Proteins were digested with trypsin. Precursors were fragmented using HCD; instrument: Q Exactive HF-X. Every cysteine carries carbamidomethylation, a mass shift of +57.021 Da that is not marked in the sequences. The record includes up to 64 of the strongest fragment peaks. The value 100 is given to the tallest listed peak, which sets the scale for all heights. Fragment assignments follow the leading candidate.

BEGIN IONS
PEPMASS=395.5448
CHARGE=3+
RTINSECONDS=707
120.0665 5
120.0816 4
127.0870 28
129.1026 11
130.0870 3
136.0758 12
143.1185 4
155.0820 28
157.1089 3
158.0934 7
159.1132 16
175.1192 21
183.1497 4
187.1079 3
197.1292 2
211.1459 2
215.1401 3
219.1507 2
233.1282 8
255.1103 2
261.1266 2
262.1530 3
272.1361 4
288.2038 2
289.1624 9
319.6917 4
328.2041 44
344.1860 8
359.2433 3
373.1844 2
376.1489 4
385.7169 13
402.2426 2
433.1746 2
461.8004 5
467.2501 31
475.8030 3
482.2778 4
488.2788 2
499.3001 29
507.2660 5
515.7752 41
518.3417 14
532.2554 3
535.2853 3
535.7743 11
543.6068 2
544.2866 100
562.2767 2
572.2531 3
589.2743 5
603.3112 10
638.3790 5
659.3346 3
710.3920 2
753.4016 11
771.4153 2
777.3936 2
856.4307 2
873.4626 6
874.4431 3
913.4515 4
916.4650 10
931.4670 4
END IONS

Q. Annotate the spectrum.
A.
- 175.1192: y1
- 289.1624: y3
- 402.2426: y4
- 499.3001: y5
- 328.2041: y6(2+)
- 385.7169: y7(2+)
- 467.2501: y8(2+)
- 515.7752: y9(2+)
- 344.1860: y9(3+)
- 544.2866: y10(2+)
- 155.0820: b2
- 157.1089: y1-18
- 158.0934: y1-17
- 272.1361: y3-17
- 482.2778: y5-17
- 638.3790: y6-17
- 319.6917: y6-17(2+)
- 753.4016: y7-17
- 916.4650: y8-17
- 507.2660: y9-17(2+)
- 535.2853: y10-18(2+)
- 535.7743: y10-17(2+)
- 127.0870: a2
- 183.1497: internal PI-28
- 211.1459: internal PI
- 376.1489: internal PYD
- 433.1746: internal GPYD
- 532.2554: internal PYDR
- 136.0758: imm Y

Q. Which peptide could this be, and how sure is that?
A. PGPYDRPIGGR (99%)